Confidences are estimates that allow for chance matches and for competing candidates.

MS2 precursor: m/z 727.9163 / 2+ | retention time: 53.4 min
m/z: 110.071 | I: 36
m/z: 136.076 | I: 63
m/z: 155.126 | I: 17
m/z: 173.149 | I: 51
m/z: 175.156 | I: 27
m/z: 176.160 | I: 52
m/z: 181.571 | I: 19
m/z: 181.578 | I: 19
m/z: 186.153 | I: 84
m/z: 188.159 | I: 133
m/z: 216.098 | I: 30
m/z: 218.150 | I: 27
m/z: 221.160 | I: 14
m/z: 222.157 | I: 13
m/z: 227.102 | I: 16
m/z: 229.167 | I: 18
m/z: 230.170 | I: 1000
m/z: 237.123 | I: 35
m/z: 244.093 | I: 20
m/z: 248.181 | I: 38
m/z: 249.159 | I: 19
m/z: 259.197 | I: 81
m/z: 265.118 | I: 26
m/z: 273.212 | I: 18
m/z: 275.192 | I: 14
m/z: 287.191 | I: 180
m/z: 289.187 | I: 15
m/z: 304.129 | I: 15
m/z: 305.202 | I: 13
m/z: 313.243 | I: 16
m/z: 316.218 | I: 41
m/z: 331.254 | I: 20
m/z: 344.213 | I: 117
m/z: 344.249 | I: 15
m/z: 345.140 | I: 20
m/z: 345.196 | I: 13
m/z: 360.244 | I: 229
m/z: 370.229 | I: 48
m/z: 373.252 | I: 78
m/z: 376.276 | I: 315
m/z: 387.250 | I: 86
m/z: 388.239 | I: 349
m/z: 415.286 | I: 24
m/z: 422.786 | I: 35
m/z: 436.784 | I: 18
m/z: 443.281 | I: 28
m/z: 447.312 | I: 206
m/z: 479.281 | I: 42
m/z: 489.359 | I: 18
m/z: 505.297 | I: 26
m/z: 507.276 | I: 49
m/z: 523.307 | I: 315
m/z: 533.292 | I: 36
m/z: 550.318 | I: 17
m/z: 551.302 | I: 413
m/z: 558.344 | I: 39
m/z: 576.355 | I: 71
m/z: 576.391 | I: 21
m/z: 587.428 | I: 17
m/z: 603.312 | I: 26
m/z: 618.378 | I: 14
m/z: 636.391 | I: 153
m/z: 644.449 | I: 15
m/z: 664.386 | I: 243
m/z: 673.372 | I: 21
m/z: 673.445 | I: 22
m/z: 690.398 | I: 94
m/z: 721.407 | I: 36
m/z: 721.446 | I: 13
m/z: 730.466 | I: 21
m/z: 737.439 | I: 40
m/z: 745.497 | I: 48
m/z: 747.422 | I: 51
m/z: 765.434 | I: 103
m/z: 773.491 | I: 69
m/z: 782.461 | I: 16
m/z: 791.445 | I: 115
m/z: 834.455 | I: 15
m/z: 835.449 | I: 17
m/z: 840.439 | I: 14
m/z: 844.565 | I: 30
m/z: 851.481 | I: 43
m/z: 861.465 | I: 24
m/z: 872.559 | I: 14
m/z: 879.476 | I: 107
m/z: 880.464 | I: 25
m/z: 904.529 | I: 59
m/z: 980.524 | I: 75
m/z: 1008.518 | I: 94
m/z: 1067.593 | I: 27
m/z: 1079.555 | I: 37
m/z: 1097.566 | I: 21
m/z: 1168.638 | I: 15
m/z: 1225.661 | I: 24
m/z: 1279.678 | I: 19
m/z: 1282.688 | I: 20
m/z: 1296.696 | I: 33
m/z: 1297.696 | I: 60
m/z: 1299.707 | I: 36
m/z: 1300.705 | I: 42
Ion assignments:
* 230.170 = tag ion
* 551.302 = b3
* 388.239 = b2
* 376.276 = y1
* 523.307 = a3
* 664.386 = b4
* 360.244 = a2
* 447.312 = y2
* 287.191 = b1
* 636.391 = a4
* 791.445 = y5
* 879.476 = b6
* 765.434 = b5
* 1008.518 = b7
* 690.398 = y4
* 259.197 = a1
* 980.524 = a7
* 576.355 = y3
* 136.076 = Y immonium
* 904.529 = y6
* 747.422 = b5-H2O
* 370.229 = b2-H2O
* 851.481 = a6
* 737.439 = a5
* 558.344 = y3-H2O
* 1079.555 = b8
* 533.292 = b3-H2O
* 237.123 = TY-CO internal
* 216.098 = TN internal
* 1067.593 = y7
* 265.118 = TY internal
* 861.465 = b6-H2O
* 673.372 = y4-NH3
* 345.140 = TNE internal
* 244.093 = NE internal
* 1168.638 = y8
Best hit: [TMT6plex]-GTYLTNEAK[TMT6plex]
Posterior probability: 99%
Molecular formula: C59[13C]8H109N13[15N]2O20
Theoretical neutral mass: 1453.8182 Da
Bond coverage: 8 of 8
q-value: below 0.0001

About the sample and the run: This one is from Mus musculus. Sample details: strain: C57BL/6J background; material: hippocampus; time: postnatal day 20; extract: total proteome (phospho-enrichment flow-through), high-pH reversed-phase fraction; tmt mix: 5 control and 5 Ndr1/2 double knockout hippocampi; fraction: high-pH fraction 4. Digest: trypsin. Note that the data were acquired on Orbitrap Eclipse with HCD fragmentation.